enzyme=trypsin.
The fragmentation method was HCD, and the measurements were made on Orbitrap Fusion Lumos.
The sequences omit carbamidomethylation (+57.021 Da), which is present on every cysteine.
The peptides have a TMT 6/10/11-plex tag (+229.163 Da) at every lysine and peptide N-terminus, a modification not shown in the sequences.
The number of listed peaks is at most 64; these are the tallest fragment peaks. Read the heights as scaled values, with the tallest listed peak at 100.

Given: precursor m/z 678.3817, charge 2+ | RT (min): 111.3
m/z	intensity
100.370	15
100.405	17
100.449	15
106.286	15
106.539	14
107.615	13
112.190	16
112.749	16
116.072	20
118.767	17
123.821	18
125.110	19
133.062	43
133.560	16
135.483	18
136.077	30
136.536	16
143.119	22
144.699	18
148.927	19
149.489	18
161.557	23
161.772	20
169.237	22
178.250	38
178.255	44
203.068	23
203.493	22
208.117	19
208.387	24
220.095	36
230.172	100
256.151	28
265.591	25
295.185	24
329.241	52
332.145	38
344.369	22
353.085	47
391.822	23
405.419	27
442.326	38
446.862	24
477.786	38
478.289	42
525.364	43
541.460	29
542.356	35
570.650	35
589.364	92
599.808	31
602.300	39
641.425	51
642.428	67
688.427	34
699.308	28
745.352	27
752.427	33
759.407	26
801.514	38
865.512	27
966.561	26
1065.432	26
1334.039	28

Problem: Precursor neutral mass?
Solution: Multiplying (m/z − 1.00728) by 2 gives a neutral mass of 1354.749 Da.

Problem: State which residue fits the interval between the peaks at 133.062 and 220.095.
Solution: Taking the difference yields 87.033, in agreement with serine (S), residue mass 87.032.

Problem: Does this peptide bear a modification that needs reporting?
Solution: Yes, it carries oxidation on M3.

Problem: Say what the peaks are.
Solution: 133.062 y_1, 136.077 immonium Y, 203.068 y_2-17, 220.095 y_2, 230.172 intact tag, 329.241 b_1, 442.326 b_2, 525.364 b_3-64, 589.364 b_3, 688.427 b_4-64, 752.427 b_4, 801.514 b_5-64, 865.512 b_5, 966.561 b_6

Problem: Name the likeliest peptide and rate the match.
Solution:
- VIM[Oxidation]YLTGISN (99%)

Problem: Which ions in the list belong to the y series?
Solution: y1 and y2.

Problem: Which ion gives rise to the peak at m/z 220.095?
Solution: mz=220.095; ion=y_2; description=the last 2 residues (SN), charge 1+